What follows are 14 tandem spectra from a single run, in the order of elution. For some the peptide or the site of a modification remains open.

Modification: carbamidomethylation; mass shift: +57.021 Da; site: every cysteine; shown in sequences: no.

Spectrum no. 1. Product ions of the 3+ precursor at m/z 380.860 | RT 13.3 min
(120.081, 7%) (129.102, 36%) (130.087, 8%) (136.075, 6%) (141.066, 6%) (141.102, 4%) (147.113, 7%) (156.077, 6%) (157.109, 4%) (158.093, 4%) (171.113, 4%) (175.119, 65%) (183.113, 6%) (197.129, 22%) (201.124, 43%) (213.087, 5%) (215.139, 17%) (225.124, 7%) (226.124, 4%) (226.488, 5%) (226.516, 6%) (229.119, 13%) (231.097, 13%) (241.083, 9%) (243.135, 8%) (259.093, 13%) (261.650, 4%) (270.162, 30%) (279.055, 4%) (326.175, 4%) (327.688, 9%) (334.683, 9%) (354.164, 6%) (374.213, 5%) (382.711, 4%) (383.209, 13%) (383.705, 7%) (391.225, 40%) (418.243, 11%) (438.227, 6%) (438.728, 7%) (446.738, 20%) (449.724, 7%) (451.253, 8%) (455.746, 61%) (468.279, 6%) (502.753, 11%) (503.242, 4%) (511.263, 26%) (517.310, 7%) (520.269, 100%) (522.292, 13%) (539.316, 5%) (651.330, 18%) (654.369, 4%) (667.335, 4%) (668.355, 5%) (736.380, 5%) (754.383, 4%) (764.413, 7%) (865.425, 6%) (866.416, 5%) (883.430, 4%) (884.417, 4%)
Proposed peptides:
1) ELDEHVKDR	secure
Calculated mass: 1139.5571 Da
Order not shown by the fragments: E1-L2, D3-E4, K7-D8
Labelled peaks: y1 175.119, a2 215.139, y3 418.243, y5²⁺ 327.688, b2 243.135, y7²⁺ 449.724, b2-H2O 225.124, y4 517.310, y1-NH3 158.093, y1-H2O 157.109, y5 654.369

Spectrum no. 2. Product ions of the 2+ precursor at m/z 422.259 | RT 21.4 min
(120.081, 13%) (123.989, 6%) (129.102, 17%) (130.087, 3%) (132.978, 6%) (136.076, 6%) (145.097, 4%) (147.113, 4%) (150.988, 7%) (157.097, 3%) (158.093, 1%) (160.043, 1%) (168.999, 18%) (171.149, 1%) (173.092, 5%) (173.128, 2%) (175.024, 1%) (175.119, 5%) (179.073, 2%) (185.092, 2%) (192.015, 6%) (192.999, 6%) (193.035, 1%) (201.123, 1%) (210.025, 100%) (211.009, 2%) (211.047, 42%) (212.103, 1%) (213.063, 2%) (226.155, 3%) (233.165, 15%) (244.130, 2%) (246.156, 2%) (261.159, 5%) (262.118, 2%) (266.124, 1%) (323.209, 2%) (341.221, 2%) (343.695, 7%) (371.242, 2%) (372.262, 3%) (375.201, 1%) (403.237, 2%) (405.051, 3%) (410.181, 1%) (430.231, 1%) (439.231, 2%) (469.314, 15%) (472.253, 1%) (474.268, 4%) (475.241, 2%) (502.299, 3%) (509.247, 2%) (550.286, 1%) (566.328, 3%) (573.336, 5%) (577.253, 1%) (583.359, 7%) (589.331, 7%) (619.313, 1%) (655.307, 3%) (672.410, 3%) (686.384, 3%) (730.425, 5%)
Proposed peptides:
1) LFNPPKK	secure
Calculated mass: 842.5014 Da
Order not shown by the fragments: P5-K6
Labelled peaks: y1-H2O 129.102, y4 469.314, a2 233.165, F immonium 120.081, y5 583.359, b2 261.159, y6 730.425, y1 147.113, y3 372.262, y1-NH3 130.087, y5-NH3 566.328, b4 472.253, b3 375.201

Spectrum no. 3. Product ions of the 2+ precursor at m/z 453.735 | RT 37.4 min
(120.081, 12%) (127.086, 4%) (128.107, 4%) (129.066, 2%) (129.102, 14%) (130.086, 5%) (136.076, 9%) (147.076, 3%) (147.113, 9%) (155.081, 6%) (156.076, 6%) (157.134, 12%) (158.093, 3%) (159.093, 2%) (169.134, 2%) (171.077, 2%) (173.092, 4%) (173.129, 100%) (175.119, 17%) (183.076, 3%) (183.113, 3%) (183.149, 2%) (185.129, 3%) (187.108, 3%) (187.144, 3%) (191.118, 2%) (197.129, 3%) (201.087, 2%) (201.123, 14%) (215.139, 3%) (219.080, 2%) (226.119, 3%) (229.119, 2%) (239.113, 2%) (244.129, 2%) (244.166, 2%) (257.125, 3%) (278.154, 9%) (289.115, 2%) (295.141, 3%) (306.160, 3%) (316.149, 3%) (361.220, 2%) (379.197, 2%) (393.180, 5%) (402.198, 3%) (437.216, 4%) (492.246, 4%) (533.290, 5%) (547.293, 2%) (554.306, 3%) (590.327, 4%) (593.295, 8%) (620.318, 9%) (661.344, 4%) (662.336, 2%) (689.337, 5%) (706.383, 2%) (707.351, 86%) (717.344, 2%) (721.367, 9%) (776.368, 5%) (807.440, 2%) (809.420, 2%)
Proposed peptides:
1) EALTVDMK	probable
Calculated mass: 905.4528 Da
Order not shown by the fragments: E1-A2
Labelled peaks: y1-H2O 129.102, y1 147.113, y2 278.154, y5 593.295, y1-NH3 130.086, y3 393.180, a2 173.092, y4 492.246, b2-H2O 183.076, y6 706.383, b2 201.087

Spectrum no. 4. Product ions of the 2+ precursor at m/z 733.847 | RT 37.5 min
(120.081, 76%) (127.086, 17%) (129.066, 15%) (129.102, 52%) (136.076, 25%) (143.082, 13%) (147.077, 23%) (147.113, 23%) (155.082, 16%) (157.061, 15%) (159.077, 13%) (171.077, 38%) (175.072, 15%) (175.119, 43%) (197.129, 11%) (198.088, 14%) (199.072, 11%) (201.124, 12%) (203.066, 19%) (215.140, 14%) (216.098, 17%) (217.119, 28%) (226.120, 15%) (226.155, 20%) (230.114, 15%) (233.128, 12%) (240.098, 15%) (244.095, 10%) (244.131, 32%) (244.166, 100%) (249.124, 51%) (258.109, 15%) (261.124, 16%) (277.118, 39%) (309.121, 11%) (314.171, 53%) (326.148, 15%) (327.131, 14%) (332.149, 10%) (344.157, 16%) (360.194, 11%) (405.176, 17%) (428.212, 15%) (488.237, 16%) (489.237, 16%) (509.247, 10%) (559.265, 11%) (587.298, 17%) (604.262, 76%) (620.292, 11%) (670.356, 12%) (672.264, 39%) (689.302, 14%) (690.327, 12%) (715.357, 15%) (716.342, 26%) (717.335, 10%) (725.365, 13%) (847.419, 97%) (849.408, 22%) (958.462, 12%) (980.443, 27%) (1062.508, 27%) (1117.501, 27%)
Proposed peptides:
1) FEQSQPYVEDPK	secure
Calculated mass: 1465.6725 Da
Order not shown by the fragments: F1-E2, S4-Q5, P6-Y7, E9-D10
Labelled peaks: y2 244.166, y7 847.419, internal PYVED 604.262, F immonium 120.081, y1-H2O 129.102, a2 249.124, b2 277.118, y9 1062.508, Y immonium 136.076, y1 147.113, y2-H2O 226.155, y5 587.298, b3 405.176, internal PYVE 489.237, y4 488.237, internal QSQ 344.157, internal QSQ-H2O 326.148, y8-NH3 958.462, internal PYV 360.194

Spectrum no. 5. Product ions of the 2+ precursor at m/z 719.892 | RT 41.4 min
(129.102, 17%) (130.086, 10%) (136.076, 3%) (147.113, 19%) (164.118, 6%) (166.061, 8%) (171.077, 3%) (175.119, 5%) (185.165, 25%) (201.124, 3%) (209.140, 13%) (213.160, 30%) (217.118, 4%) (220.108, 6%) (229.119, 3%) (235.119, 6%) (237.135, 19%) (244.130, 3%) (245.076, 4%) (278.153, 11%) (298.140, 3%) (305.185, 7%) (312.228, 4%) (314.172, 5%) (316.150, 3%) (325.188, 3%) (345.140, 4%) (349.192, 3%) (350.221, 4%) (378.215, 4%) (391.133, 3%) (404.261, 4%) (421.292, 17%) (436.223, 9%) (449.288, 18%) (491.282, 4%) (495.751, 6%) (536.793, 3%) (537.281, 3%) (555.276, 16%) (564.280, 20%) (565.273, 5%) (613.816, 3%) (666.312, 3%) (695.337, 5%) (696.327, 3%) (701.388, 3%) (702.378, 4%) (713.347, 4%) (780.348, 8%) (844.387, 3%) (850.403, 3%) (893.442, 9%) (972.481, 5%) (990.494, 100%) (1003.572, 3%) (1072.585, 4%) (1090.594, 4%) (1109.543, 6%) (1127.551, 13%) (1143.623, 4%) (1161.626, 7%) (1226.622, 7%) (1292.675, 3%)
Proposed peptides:
1) VIVHPLNTESAMK	secure
Calculated mass: 1437.7650 Da
Order not shown by the fragments: V1-I2, L6-N7, T8-E9
Labelled peaks: y9 990.494, b2 213.160, a2 185.165, y10²⁺ 564.280, internal VH 237.135, y1 147.113, b4 449.288, y1-H2O 129.102, a4 421.292, y10-H2O²⁺ 555.276, internal VH-CO 209.140, y10 1127.551, y2 278.153, y1-NH3 130.086, y4 436.223, y8 893.442, b11 1161.626, y11 1226.622, internal HP 235.119, y9²⁺ 495.751, y10-H2O 1109.543, y9-H2O 972.481, b3 312.228, b11-H2O 1143.623, internal IVH 350.221, b10 1090.594, b10-H2O 1072.585, internal NTE 345.140, y6 666.312, internal PLN 325.188, b12 1292.675, y11²⁺ 613.816, b10-NH3²⁺ 537.281, y3 349.192, b10-H2O²⁺ 536.793

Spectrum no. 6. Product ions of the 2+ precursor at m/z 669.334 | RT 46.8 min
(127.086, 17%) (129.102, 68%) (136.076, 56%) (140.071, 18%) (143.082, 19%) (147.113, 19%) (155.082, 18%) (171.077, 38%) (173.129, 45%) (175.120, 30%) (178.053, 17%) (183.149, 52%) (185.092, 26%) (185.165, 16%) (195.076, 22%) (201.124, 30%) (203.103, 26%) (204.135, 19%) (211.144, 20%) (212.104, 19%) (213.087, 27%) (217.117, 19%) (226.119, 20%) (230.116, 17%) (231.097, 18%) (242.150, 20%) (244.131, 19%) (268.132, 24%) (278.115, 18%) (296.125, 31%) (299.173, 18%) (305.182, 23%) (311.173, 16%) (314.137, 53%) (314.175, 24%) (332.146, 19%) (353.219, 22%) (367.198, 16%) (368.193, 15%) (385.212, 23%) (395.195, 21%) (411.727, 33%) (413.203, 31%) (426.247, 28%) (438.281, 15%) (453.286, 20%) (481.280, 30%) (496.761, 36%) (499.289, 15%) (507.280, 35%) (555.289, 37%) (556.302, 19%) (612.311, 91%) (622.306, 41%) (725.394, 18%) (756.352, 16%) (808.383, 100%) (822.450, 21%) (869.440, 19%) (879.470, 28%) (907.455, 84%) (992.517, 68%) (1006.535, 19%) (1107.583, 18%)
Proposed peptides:
1) ETTVVWDTTTGK	secure
Calculated mass: 1336.6511 Da
Order not shown by the fragments: E1-T2
Labelled peaks: y7 808.383, y8 907.455, y1-H2O 129.102, b3-H2O 314.137, y6 622.306, y5 507.280, b4-H2O 413.203, b2-H2O 213.087, a2 203.103, y3 305.182, b3 332.146, y1 147.113, y2 204.135, b2 231.097

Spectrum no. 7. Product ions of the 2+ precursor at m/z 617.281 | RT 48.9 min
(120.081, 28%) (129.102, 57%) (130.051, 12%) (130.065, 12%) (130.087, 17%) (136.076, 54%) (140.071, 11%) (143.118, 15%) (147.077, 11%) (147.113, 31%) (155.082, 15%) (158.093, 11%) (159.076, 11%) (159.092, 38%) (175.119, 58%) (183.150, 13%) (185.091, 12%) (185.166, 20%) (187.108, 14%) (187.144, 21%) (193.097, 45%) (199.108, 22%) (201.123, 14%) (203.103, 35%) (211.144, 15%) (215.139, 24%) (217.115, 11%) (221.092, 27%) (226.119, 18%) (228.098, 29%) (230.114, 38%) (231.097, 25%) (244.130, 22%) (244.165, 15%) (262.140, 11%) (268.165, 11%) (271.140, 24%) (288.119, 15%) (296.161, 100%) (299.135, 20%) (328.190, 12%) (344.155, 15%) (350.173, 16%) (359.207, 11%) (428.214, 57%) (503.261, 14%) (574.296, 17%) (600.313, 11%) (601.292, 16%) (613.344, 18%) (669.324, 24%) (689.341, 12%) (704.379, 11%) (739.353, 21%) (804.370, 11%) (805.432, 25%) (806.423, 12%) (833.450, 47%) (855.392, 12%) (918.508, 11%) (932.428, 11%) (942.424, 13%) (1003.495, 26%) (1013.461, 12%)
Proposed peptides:
1) GYASWGAYGSSK	probable
Calculated mass: 1232.5462 Da
Order not shown by the fragments: G1-Y2, G6-S11
Labelled peaks: y1-H2O 129.102, Y immonium 136.076, a2 193.097, W immonium 159.092, y1 147.113, b2 221.092, y7 669.324, y1-NH3 130.087, y9 942.424, y8 855.392, y10 1013.461, y2-NH3 217.115

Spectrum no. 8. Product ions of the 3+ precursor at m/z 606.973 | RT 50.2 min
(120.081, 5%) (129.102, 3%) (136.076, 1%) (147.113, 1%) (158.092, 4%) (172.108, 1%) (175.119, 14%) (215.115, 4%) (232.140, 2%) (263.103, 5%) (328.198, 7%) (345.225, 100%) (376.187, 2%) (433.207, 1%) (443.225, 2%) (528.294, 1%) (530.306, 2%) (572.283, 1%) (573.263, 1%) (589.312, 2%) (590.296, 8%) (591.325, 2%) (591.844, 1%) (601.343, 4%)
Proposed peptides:
1) KVDNNGFQDSLALQNR	uncertain
Labelled peaks: y1 175.119, F immonium 120.081, y1-NH3 158.092, y5 601.343, y4 530.306

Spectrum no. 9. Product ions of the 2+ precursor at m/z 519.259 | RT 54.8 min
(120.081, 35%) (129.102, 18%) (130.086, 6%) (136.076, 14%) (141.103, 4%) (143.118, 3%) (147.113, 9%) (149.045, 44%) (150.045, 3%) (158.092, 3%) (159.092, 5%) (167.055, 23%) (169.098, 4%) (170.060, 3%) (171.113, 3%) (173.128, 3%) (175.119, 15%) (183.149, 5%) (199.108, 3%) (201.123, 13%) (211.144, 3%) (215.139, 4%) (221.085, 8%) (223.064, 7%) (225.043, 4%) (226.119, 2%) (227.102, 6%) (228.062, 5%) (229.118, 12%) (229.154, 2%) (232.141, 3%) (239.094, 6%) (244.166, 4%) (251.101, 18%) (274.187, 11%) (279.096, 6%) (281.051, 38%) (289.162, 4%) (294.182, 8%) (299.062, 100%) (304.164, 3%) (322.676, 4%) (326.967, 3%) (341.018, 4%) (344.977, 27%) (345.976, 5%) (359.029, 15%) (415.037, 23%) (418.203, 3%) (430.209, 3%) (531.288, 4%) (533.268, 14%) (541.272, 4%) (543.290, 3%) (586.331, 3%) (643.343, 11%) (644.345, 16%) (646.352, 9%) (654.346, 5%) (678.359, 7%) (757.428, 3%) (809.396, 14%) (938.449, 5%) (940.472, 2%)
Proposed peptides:
1) VEMFLENR	secure
Calculated mass: 1036.5012 Da
Order not shown by the fragments: none
Labelled peaks: F immonium 120.081, y1 175.119, y6 809.396, a2 201.123, b2 229.118, y5 678.359, y7 938.449, y4 531.288, y2 289.162, y3 418.203, y1-NH3 158.092

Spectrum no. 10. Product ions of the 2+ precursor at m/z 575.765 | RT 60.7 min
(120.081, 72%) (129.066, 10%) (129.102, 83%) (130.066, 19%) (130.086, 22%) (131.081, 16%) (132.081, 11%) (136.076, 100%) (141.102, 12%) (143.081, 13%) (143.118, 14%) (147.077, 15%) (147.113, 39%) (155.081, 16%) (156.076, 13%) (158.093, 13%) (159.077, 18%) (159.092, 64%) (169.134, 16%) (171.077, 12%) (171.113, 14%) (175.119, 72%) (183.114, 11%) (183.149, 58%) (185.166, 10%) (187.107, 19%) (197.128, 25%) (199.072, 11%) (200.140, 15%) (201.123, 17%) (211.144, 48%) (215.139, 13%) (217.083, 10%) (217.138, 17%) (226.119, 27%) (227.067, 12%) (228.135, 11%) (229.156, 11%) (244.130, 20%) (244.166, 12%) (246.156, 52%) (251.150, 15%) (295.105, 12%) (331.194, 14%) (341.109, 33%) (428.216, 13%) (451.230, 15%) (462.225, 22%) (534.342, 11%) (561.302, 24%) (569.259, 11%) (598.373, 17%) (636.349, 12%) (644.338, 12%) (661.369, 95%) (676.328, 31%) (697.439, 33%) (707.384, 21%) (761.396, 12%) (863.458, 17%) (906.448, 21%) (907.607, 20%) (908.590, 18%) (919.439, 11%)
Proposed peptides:
1) EDGGMPLFER	probable
Calculated mass: 1149.5125 Da
Order not shown by the fragments: E1-D2, G3-M5, P6-L7, F8-E9
Labelled peaks: y5 661.369, y1 175.119, F immonium 120.081, b4-H2O 341.109, y8 906.448, y3 451.230, y1-NH3 158.093, y5-NH3 644.338, b2-H2O 227.067, a2 217.083

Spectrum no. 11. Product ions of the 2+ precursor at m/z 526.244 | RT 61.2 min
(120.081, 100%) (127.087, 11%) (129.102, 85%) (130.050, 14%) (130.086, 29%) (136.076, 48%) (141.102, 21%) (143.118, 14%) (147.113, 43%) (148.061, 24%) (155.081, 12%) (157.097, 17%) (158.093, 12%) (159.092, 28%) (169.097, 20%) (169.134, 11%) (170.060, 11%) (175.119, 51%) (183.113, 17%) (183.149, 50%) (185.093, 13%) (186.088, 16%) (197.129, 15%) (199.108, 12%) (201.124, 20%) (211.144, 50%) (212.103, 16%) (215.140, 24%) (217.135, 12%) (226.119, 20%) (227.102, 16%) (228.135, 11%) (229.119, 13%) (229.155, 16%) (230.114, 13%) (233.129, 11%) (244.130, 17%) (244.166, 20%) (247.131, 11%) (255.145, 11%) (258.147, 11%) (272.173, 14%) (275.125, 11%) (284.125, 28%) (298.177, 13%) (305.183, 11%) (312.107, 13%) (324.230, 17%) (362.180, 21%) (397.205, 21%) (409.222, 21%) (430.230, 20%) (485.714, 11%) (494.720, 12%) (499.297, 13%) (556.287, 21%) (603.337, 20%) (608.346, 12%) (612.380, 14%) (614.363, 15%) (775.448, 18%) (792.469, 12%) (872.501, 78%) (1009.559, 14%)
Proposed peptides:
1) M(ox)DWDVLEK	probable
Calculated mass: 1050.4692 Da
Order not shown by the fragments: M1-W3, D4-E7
Labelled peaks: y1-H2O 129.102, y1 147.113, y1-NH3 130.086, W immonium 159.092, y5 603.337, y2-H2O 258.147

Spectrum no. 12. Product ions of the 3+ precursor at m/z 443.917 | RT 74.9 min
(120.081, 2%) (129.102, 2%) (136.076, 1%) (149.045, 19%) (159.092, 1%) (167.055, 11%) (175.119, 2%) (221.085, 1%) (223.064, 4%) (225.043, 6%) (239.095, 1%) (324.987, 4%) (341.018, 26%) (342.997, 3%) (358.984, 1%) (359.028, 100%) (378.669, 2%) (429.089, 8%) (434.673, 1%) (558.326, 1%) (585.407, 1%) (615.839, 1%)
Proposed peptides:
1) VDIQIMDALRR	probable
Calculated mass: 1328.7235 Da
Order not shown by the fragments: I3-R10
Labelled peaks: y1 175.119, y10²⁺ 615.839, y9²⁺ 558.326

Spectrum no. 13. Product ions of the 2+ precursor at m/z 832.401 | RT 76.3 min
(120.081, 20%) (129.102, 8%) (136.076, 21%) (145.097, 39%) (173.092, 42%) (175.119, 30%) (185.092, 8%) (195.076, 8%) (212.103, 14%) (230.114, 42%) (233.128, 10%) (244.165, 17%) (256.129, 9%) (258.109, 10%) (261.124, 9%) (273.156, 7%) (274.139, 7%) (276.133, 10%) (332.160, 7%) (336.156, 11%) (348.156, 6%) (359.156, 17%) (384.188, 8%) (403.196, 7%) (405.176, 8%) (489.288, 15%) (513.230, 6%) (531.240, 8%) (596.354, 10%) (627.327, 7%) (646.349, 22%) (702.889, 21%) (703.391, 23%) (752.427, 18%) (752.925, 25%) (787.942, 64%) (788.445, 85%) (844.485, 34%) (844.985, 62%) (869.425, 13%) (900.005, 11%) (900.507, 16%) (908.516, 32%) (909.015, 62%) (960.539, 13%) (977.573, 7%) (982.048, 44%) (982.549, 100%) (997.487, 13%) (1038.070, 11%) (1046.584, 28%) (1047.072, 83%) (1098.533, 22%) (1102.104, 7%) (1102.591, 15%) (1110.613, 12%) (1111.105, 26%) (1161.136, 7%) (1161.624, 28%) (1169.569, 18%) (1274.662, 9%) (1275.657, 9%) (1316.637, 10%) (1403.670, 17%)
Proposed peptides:
1) YPSFATQNQGFFTR	probable
Calculated mass: 1662.7791 Da
Order not shown by the fragments: Y1-P2, N8-Q9, G10-T13
Labelled peaks: y1 175.119, y9 1098.533, Y immonium 136.076, F immonium 120.081, y10 1169.569, y12 1403.670, y8 997.487, y7 869.425, a2 233.128, y11 1316.637, b2 261.124, y5 627.327, b3 348.156

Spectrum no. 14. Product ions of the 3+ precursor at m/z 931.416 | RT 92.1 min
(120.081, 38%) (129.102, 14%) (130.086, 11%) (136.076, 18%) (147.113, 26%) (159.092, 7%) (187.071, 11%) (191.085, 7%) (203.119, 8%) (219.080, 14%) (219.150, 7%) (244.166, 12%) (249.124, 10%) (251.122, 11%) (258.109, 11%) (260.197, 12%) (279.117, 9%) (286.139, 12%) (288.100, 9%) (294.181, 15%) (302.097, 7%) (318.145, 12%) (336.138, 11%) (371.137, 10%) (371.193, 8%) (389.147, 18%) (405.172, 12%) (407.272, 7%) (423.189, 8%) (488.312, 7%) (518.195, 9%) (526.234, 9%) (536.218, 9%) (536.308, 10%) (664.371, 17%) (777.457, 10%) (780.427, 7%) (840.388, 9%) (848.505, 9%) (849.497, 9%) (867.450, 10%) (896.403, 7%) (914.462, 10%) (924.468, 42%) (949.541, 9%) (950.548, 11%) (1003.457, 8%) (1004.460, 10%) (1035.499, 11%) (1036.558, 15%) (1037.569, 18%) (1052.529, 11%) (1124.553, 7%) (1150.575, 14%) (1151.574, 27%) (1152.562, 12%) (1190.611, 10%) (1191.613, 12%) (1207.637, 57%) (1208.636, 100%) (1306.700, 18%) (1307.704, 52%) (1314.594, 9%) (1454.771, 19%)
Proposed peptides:
1) FMGFVANEVEEGEDDAQGSYEEVLK	probable
Calculated mass: 2791.2171 Da
Order not shown by the fragments: F1-M2, F4-E8, V9-A16, S19-E21, E22-V23
Labelled peaks: y8 924.468, F immonium 120.081, y1 147.113, Y immonium 136.076, y1-H2O 129.102, y2 260.197, y1-NH3 130.086, y9-NH3 1035.499, y9 1052.529, b3 336.138, a2 251.122, y7 867.450, b2 279.117, b8 896.403, y4 488.312, internal GED 302.097
Looks chimeric with: MSSTFVGNSTAIQELFK/2 at m/z 930.47, with b2 219.080, y2 294.181, y4 536.308, y5 664.371, y6 777.457, y8 949.541, y11 1207.637, y12 1306.700

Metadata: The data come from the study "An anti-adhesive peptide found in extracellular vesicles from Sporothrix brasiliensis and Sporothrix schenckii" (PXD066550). This one is from Sporothrix sp. Extracellular vesicles were isolated from two sporotrichosis agents, Sporothrix brasiliensis and Sporothrix schenckii, grown on solid medium, and their protein cargo was characterised by label-free proteomics to find shared and species-specific components. Three biological replicates per species were run, mostly in technical duplicate. Enzymatic digestion was performed using trypsin. The measurements used Orbitrap Exploris 480 as the mass spectrometer and HCD for fragmentation.